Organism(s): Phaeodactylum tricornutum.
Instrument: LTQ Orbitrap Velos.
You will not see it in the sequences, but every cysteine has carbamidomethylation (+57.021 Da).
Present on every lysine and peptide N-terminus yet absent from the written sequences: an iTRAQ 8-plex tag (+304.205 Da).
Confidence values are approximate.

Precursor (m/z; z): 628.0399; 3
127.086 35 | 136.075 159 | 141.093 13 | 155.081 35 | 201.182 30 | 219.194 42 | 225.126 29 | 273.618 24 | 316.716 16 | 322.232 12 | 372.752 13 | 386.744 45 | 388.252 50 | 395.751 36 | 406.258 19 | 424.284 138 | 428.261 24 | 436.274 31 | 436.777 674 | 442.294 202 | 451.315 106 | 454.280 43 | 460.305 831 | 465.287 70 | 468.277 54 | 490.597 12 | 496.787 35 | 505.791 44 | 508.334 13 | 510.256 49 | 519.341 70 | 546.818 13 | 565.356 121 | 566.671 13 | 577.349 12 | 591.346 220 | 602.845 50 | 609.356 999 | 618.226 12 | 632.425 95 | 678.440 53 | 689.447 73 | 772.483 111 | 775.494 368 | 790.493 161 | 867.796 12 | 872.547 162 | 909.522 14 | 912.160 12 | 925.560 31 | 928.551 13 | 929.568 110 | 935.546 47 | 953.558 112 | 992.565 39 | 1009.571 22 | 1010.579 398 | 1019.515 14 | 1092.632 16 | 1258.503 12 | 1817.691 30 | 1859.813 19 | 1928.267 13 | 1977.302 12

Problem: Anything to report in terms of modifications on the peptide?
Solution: None.

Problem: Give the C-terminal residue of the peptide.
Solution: Lysine [K].

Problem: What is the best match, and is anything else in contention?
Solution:
#1 TILGTYGPPLNK | very strong

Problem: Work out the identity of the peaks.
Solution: 451.315 -> y1; 565.356 -> y2; 678.440 -> y3; 775.494 -> y4; 388.252 -> y4^2; 872.547 -> y5; 436.777 -> y5^2; 929.568 -> y6; 465.287 -> y6^2; 1092.632 -> y7; 546.818 -> y7^2; 406.258 -> b1; 519.341 -> b2; 632.425 -> b3; 689.447 -> b4; 790.493 -> b5; 953.558 -> b6; 1010.579 -> b7; 428.261 -> y5-17^2; 772.483 -> b5-18; 935.546 -> b6-18; 992.565 -> b7-18; 925.560 -> a6; 127.086 -> internal GP-28; 155.081 -> internal GP; 136.075 -> imm. Y

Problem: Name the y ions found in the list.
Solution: y1, y2, y3, y4, y5, y6 and y7.

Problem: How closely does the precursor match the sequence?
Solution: Theoretical m/z = 628.0468, thus error = -11.0 ppm.